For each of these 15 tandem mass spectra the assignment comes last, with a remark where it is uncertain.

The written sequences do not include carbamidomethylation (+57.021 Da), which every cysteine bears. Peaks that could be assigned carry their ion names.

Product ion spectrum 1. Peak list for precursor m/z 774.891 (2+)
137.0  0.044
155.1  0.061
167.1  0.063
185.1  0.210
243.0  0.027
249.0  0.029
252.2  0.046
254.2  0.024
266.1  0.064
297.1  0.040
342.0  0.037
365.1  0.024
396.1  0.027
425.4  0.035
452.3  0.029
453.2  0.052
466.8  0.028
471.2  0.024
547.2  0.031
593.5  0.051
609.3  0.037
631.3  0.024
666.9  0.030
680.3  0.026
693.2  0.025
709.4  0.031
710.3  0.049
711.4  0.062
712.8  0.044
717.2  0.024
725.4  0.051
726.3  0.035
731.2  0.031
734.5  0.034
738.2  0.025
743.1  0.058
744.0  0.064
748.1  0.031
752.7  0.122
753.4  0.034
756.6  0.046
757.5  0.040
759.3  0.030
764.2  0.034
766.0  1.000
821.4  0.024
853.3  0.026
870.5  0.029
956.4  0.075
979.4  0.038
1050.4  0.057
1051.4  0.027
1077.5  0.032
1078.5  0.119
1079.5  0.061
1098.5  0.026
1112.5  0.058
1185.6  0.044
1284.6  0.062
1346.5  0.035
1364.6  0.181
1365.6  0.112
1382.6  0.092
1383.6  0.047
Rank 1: none found

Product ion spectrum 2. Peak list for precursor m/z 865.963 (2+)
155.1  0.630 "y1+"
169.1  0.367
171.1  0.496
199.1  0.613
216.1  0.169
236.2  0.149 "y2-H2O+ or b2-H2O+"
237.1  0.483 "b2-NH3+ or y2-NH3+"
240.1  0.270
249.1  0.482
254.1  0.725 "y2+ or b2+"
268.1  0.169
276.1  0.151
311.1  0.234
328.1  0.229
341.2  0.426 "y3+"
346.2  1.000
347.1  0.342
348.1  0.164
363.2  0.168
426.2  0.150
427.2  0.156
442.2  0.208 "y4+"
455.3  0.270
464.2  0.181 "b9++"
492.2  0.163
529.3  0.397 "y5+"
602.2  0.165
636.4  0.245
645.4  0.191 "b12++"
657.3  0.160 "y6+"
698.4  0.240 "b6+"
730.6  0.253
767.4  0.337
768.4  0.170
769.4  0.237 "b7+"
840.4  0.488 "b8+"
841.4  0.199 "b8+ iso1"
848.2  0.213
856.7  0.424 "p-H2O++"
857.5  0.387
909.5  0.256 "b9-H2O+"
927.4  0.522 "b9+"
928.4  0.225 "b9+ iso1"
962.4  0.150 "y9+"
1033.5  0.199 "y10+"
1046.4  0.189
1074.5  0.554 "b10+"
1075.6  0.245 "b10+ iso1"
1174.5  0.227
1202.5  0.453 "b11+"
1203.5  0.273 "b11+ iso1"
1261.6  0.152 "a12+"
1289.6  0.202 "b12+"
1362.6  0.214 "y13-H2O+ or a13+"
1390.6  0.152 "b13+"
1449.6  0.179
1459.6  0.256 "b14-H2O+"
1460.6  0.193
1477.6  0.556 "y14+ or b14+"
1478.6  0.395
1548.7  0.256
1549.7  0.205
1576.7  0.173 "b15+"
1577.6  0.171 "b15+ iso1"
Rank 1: SR[+10.0083]PFTVAASFQSTSVK[+8.0142] - 0.99
Calculated mass: 1729.9118 Da

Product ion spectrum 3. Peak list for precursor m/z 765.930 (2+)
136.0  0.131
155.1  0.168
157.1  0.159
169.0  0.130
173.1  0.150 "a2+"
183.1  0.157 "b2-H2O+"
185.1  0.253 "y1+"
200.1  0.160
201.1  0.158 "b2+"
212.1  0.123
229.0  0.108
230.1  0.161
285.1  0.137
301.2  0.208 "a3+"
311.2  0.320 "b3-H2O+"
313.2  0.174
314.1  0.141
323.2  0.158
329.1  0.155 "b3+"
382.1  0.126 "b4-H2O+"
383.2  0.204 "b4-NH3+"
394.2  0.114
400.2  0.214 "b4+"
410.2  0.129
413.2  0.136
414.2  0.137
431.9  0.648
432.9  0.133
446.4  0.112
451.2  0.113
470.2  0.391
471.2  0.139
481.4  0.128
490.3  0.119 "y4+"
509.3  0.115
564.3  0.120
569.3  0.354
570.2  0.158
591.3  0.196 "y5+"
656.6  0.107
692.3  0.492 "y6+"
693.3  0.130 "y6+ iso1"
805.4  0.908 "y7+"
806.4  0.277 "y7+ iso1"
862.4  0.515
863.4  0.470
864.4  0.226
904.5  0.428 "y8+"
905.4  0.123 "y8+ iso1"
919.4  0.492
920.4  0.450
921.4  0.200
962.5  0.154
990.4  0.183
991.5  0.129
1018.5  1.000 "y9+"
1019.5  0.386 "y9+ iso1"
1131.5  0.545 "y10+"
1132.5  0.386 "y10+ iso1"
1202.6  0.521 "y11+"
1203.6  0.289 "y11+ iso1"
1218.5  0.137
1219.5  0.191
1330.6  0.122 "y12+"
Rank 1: VTQALNVLTTTFGR[+10.0083] - 0.99
Calculated mass: 1529.8441 Da

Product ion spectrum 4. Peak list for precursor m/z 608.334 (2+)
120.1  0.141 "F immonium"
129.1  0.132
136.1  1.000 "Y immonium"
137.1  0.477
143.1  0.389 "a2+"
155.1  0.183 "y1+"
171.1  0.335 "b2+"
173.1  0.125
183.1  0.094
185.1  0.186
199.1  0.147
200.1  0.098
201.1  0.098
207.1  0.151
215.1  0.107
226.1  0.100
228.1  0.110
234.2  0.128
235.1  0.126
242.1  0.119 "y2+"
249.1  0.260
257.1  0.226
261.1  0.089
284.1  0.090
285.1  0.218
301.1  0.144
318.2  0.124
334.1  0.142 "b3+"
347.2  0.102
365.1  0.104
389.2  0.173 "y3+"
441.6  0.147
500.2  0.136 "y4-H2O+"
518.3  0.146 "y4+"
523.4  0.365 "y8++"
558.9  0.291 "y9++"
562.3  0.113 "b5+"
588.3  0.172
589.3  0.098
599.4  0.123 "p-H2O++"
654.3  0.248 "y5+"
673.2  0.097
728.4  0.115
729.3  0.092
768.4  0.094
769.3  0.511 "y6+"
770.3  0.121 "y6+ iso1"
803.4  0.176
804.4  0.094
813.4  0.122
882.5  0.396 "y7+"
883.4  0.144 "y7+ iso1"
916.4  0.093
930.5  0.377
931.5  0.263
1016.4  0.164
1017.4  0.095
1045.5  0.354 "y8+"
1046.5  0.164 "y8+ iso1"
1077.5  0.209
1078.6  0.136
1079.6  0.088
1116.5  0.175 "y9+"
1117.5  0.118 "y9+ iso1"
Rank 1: VAYLDK[+8.0142]EFSK[+8.0142] - 0.99
Calculated mass: 1214.6518 Da

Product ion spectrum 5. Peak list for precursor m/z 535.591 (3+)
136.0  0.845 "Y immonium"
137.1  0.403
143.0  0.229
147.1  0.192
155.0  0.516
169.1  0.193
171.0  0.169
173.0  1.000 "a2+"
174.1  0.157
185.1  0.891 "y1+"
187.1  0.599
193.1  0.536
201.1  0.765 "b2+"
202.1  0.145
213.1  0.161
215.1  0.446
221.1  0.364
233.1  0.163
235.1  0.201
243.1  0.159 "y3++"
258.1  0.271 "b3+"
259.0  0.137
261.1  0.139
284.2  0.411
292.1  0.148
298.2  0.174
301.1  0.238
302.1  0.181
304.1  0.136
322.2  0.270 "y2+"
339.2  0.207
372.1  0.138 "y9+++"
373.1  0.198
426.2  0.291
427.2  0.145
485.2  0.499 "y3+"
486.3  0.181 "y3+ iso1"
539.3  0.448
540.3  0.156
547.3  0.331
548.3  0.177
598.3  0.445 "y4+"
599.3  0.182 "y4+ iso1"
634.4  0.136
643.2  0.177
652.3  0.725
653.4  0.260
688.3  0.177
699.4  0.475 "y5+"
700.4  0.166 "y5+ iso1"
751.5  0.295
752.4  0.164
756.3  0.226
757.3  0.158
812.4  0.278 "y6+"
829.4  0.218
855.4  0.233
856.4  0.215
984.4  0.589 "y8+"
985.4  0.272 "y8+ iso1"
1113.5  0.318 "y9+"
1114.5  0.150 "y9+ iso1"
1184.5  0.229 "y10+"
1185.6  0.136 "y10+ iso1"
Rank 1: AEGYAEGDLTLYHR[+10.0083] - 0.99
Calculated mass: 1603.7506 Da

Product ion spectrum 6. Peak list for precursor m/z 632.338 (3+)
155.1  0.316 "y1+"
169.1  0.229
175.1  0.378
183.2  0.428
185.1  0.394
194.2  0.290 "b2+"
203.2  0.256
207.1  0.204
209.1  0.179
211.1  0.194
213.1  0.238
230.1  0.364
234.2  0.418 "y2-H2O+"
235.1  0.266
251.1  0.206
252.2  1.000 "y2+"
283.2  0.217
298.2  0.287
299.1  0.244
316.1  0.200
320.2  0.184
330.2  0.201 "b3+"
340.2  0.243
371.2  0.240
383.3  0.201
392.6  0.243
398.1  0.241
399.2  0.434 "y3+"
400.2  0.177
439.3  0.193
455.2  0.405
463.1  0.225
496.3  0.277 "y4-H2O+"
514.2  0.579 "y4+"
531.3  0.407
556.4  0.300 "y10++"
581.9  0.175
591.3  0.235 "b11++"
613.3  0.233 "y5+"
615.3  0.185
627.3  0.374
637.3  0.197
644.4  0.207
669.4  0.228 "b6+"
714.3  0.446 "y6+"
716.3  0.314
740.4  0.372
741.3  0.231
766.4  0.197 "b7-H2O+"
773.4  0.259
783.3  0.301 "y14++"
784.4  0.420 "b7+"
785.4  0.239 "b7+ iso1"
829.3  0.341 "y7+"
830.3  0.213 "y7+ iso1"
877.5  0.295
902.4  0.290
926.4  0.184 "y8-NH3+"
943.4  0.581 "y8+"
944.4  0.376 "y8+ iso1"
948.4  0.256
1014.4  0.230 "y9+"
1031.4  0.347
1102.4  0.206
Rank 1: GK[+8.0142]K[+8.0142]PIEDPANDTVDFPK[+8.0142] - 0.99
Calculated mass: 1893.9898 Da

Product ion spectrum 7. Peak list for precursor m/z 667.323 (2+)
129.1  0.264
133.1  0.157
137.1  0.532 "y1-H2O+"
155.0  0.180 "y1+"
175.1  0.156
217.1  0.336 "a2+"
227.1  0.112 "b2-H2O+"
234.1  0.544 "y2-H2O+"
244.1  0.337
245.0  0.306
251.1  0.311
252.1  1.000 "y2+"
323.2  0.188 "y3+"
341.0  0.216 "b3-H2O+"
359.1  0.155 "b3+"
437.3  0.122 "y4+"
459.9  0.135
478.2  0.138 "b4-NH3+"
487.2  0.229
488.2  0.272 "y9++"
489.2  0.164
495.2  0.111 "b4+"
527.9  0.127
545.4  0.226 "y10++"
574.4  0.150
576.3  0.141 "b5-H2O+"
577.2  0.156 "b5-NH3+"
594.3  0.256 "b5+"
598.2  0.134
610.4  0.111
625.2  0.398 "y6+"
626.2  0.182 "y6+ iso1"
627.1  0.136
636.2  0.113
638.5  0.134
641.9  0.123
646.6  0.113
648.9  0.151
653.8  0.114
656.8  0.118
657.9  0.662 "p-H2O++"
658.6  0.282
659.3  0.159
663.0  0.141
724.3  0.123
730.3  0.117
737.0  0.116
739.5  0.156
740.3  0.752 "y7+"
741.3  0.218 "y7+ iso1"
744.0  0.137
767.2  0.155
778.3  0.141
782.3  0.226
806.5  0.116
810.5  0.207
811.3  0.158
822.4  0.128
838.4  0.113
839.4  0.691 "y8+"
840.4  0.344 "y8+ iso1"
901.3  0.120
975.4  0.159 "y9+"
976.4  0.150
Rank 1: DENK[+8.0142]VDGMNAPK[+8.0142] - 0.99
Calculated mass: 1332.6315 Da

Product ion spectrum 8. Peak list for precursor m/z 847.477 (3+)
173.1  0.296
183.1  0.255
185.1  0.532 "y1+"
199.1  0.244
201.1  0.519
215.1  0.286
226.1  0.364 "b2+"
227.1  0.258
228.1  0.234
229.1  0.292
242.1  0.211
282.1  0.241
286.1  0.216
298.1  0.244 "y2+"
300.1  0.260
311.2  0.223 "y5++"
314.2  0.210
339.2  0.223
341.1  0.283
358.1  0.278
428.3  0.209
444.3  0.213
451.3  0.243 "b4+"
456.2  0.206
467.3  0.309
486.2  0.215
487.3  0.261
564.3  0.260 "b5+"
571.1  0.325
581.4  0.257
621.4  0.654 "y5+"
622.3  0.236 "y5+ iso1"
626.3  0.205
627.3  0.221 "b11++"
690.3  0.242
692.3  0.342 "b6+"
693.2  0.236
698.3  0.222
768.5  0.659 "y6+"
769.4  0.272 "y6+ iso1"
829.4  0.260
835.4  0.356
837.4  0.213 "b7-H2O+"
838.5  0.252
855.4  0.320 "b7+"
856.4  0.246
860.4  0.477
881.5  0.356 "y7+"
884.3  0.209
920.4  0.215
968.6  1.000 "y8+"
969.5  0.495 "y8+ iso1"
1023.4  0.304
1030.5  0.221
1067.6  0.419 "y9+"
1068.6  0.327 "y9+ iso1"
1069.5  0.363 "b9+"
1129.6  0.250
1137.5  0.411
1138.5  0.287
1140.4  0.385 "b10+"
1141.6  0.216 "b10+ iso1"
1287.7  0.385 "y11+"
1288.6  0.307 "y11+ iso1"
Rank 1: PQPQLQYVDALGYVSLFPLLLR[+10.0083] - 0.99
Calculated mass: 2539.4078 Da

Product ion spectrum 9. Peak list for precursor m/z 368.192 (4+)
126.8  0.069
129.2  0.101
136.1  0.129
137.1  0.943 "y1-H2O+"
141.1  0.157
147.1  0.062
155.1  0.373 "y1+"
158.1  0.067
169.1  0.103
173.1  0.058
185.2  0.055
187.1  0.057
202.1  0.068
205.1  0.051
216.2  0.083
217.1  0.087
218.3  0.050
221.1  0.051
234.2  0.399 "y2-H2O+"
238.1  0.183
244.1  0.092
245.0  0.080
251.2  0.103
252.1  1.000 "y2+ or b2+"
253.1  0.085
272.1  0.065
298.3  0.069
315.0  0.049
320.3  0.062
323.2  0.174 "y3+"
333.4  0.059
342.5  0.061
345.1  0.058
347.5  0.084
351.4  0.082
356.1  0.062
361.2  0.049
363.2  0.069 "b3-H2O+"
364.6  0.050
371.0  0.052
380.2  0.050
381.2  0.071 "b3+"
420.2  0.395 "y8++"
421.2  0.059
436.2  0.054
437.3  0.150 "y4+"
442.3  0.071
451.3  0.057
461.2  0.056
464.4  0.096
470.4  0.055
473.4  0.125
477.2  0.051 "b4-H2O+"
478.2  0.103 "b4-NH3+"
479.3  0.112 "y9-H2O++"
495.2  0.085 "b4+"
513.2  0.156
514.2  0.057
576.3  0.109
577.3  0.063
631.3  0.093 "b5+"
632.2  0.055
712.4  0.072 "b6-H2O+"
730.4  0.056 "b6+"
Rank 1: K[+8.0142]DENK[+8.0142]VDGMNAPK[+8.0142] - 0.99
Calculated mass: 1468.7406 Da

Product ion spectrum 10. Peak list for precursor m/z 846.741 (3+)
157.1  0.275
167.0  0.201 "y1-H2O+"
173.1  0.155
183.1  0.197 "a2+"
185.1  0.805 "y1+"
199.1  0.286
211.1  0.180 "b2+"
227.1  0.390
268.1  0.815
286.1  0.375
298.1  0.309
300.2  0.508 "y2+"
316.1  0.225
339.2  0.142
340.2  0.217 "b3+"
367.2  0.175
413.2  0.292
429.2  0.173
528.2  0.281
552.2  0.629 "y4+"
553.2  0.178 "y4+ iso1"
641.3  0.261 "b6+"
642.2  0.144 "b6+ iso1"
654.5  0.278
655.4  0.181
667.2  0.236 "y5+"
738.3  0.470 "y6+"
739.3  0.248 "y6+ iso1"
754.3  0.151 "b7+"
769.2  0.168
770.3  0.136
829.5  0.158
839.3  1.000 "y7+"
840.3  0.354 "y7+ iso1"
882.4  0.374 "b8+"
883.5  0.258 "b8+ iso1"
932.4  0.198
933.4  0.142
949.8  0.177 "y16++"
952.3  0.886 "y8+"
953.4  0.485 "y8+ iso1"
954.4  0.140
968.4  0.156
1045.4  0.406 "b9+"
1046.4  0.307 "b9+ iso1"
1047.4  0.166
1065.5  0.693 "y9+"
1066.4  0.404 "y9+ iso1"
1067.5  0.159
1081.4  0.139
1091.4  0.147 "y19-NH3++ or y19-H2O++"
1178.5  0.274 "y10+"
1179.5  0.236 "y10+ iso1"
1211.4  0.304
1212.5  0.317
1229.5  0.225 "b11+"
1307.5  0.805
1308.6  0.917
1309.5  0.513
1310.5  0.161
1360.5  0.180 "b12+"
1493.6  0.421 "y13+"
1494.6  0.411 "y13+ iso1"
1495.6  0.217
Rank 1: LPEADDIQYPSMLLLTADHDDR[+10.0083] - 0.99
Calculated mass: 2537.1983 Da

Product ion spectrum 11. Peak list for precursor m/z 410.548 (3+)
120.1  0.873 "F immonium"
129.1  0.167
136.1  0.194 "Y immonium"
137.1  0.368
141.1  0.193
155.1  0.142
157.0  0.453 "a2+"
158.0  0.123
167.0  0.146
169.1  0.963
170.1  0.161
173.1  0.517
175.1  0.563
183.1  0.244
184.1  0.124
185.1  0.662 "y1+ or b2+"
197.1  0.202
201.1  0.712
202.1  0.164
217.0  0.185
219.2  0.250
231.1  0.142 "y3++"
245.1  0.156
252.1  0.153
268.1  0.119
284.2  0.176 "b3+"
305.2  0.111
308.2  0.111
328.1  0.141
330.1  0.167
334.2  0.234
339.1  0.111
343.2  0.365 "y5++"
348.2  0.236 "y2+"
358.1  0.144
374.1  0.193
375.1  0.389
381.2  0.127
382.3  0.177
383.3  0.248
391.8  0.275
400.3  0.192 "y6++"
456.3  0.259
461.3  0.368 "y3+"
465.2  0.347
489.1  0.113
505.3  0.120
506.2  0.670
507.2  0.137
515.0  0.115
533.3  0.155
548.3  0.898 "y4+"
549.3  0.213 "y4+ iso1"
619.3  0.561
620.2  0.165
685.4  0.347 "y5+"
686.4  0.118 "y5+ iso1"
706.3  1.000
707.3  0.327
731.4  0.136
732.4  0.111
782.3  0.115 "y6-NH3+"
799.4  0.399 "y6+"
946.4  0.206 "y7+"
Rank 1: SPVFNHSLYR[+10.0083] - 0.99
Calculated mass: 1228.6228 Da

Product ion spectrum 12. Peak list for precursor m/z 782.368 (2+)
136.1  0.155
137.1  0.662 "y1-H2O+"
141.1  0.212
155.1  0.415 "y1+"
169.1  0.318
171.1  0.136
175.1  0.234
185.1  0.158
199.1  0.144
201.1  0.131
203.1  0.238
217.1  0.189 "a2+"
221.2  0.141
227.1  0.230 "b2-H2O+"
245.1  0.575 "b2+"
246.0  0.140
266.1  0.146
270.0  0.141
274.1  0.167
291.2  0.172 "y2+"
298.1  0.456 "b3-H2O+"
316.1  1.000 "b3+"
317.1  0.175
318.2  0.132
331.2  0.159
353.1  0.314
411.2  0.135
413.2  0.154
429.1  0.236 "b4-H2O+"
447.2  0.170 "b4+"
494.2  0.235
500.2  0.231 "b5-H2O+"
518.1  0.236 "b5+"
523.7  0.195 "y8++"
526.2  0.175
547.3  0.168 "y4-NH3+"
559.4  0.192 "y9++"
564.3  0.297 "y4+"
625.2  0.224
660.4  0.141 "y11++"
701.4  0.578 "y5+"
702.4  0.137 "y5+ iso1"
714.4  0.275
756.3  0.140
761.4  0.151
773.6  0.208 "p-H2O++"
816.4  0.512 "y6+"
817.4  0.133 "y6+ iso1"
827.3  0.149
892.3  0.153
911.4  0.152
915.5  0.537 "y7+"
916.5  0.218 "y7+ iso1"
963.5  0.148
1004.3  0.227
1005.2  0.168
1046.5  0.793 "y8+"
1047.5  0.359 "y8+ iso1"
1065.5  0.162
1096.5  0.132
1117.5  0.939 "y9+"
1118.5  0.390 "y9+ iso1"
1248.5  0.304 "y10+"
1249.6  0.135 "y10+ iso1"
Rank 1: EDAMAMVDHCLK[+8.0142]K[+8.0142] - 0.99
Calculated mass: 1562.7226 Da

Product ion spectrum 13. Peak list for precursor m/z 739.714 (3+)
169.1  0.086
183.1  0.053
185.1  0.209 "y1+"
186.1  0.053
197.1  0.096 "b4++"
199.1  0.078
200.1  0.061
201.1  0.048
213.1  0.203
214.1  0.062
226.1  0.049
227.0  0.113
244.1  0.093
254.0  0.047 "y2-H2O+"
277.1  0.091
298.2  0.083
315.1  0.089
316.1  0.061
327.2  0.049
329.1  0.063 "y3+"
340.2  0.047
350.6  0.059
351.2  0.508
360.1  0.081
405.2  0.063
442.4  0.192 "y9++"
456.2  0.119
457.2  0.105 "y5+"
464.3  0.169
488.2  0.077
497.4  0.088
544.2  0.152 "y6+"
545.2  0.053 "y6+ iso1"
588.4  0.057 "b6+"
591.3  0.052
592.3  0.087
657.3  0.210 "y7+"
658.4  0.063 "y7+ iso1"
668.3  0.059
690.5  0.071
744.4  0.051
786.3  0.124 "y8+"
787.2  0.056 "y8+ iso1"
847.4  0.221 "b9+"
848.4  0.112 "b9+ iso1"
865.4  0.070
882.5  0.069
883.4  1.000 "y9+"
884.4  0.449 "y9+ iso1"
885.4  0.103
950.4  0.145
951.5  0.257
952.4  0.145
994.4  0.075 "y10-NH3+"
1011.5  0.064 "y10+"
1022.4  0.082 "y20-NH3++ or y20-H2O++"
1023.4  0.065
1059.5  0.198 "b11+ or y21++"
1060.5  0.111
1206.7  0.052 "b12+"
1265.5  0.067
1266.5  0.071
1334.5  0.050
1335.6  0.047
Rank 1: VGVK[+8.0142]PVGSDPDFQPELSGAGSR[+10.0083] - 0.99
Calculated mass: 2216.1192 Da

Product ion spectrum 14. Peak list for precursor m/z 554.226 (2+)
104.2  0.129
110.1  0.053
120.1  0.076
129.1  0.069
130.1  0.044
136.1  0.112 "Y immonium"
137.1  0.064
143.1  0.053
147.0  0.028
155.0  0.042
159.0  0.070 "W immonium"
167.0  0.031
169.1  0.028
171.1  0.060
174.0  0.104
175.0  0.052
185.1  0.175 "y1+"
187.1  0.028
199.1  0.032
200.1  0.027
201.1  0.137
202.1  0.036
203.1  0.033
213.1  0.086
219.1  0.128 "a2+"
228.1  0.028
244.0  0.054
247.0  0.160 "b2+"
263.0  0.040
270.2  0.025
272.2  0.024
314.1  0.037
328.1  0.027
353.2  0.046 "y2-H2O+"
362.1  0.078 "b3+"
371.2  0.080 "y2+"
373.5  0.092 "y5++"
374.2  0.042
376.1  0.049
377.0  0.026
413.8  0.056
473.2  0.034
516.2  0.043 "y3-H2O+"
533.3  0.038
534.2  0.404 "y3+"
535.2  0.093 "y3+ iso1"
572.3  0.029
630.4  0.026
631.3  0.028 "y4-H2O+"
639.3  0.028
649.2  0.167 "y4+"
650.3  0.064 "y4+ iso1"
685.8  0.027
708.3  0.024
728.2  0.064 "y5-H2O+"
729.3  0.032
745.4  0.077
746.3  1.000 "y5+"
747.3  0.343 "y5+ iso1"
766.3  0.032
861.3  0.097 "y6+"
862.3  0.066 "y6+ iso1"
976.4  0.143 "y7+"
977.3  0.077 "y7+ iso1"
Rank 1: MDDPDYWR[+10.0083] - 0.99
Calculated mass: 1106.4367 Da

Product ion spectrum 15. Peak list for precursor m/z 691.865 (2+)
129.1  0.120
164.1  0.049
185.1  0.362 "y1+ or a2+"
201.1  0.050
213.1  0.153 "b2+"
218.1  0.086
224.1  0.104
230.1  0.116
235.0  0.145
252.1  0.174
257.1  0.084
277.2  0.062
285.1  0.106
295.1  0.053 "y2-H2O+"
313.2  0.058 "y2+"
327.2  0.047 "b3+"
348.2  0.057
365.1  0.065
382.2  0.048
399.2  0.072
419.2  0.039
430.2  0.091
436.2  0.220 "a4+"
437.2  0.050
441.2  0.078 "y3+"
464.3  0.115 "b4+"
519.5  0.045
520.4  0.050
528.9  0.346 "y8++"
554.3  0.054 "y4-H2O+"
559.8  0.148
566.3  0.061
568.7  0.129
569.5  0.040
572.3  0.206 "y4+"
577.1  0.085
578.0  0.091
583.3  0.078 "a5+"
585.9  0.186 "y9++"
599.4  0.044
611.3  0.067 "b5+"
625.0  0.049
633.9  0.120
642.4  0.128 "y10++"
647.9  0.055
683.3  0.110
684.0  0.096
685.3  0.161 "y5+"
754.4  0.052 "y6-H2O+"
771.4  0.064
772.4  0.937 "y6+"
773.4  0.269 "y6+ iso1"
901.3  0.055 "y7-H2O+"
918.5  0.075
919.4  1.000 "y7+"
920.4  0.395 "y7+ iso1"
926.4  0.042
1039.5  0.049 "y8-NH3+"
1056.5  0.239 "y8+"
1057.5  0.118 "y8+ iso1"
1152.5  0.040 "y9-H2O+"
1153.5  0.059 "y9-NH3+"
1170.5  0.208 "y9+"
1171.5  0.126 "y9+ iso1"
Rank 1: VLNHFSIMQQR[+10.0083] - 0.99
Calculated mass: 1381.7164 Da

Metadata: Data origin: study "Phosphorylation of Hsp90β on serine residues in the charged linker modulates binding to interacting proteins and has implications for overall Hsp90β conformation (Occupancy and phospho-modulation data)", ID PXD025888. Sample species: Homo sapiens. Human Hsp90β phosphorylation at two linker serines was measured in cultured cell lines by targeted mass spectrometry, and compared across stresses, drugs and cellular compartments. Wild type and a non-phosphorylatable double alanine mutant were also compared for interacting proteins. The instrument used was Orbitrap Fusion. Fragment tolerance: 0.5 m/z.